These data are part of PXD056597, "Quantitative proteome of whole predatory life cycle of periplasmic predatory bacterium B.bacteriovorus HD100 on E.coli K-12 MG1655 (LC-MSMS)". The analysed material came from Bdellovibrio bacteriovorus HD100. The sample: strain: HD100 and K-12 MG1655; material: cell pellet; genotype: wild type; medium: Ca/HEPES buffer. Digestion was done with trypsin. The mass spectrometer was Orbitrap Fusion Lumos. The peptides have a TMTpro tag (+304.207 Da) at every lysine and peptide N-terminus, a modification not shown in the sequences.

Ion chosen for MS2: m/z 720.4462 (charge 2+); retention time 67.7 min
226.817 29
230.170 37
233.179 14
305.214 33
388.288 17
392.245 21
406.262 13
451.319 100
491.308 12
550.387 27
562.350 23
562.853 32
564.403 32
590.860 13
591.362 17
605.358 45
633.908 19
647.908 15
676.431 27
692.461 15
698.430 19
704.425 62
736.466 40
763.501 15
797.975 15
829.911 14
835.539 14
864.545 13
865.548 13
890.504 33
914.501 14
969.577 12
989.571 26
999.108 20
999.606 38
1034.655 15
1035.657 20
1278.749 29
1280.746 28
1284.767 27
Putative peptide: SVNVWVK
Assignment confidence: very strong
Other possibilities: n/a
Calculated monoisotopic mass: 1438.8793 Da; Precursor error: -1.0 ppm; Matched intensity: 42%; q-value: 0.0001; Order not fixed by the main ion series: V2-N3
Identified fragments:
| m/z | ion |
|---|---|
| 451.319 | y1 |
| 550.387 | y2 |
| 736.466 | y3 |
| 835.539 | y4 |
| 392.245 | b1 |
| 605.358 | b3 |
| 704.425 | b4 |
| 890.504 | b5 |
| 989.571 | b6 |
| 676.431 | a4 |
| 305.214 | cleaved tag |
Likely co-fragmented peptide: TKGIDGLTAQLK, 3+, precursor 719.79. Ions: y2 564.403, y3 692.461, y4 763.501, y5 864.545, y7 1034.655